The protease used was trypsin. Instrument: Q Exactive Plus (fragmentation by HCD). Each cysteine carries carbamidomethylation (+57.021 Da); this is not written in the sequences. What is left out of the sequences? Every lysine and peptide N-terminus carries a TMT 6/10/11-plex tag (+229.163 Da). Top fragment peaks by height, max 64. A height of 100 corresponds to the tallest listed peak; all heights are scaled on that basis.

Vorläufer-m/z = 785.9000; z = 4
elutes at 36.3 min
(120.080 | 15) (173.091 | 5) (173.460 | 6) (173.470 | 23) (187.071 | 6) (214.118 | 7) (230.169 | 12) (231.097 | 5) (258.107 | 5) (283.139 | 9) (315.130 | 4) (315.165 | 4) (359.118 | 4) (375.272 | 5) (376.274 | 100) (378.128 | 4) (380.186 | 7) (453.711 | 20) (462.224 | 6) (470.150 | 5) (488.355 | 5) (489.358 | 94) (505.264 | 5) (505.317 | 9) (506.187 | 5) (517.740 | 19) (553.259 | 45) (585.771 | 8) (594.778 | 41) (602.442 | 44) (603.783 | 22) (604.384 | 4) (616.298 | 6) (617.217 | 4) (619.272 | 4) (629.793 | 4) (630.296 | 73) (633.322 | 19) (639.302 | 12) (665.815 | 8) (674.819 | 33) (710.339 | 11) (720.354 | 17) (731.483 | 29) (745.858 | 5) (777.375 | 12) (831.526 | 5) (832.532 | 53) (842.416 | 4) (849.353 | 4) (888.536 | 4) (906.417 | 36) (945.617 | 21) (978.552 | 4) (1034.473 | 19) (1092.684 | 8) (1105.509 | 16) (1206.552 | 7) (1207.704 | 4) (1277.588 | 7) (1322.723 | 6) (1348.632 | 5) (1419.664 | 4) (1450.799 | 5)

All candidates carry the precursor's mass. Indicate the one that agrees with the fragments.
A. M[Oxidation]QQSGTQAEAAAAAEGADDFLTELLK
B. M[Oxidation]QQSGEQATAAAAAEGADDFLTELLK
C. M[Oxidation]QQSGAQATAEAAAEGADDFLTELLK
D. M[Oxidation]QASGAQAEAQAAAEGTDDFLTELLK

B = M[Oxidation]QQSGEQATAAAAAEGADDFLTELLK. Matching the b and y ions to the spectrum gives 18 for A, 21 for B, 16 for C and 11 for D.

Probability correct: 99%
What each peak is: 120.080: immonium F, 173.091: internal AT, 187.071: internal GE, 214.118: internal AAA, 230.169: whole tag, 231.097: internal TE, 258.107: internal EQ, 315.130: internal GEQ, 315.165: internal ATAA, 359.118: internal GADD, 376.274: y1, 378.128: internal DDF, 489.358: y2, 505.264: b2, 602.442: y3, 616.298: b3-NH3, 633.322: b3, 720.354: b4, 731.483: y4, 777.375: b5, 832.532: y5, 842.416: b6-CH4SO, 906.417: b6, 945.617: y6, 1034.473: b7, 1092.684: y7, 1105.509: b8, 1206.552: b9, 1207.704: y8, 1277.588: b10, 1322.723: y9, 1348.632: b11, 1419.664: b12, 1450.799: y11